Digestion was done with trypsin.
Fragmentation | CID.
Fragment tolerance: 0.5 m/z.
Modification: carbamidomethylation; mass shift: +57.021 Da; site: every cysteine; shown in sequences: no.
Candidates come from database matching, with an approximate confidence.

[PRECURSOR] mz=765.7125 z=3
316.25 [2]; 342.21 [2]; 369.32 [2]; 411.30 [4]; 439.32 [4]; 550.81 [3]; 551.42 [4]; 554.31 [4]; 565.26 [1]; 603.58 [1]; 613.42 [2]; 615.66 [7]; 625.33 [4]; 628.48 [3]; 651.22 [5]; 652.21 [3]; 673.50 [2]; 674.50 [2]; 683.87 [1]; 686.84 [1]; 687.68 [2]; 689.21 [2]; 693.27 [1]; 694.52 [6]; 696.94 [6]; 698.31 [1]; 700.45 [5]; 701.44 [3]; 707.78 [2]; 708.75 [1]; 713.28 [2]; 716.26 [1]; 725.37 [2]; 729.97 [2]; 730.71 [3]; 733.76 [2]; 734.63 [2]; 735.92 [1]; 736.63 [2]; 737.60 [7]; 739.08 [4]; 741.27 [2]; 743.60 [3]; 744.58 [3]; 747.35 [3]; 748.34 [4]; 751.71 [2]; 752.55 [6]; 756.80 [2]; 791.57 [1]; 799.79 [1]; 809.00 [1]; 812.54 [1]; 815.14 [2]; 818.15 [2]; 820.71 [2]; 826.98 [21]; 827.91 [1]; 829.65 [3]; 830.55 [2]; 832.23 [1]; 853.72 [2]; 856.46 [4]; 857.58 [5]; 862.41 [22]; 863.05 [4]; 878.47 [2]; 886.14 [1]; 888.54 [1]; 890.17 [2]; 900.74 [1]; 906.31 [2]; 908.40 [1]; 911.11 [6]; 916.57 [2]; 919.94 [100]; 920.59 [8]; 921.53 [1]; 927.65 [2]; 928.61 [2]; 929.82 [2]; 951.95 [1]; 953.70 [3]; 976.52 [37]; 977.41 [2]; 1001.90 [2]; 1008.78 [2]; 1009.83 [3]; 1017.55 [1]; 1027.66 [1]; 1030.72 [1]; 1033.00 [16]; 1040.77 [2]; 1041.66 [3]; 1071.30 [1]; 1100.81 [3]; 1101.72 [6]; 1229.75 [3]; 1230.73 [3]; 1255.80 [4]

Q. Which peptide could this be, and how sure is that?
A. ETLIDAMEHPEEYPQLTIR(+10), probability 99%

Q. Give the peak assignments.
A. 919.94 is y(15)²⁺; 976.52 is y(16)²⁺; 862.41 is y(14)²⁺; 826.98 is y(13)²⁺; 1033.00 is y(17)²⁺; 737.60 is y(6); 696.94 is y(11)²⁺; 439.32 is b(4)-H2O; 554.31 is b(5)-H2O; 1255.80 is y(10); 628.48 is y(10)²⁺

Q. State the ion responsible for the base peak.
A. The ion y(15)²⁺ accounts for m/z 919.94: the last 15 residues (DAMEHPEEYPQLTIR), charge 2+.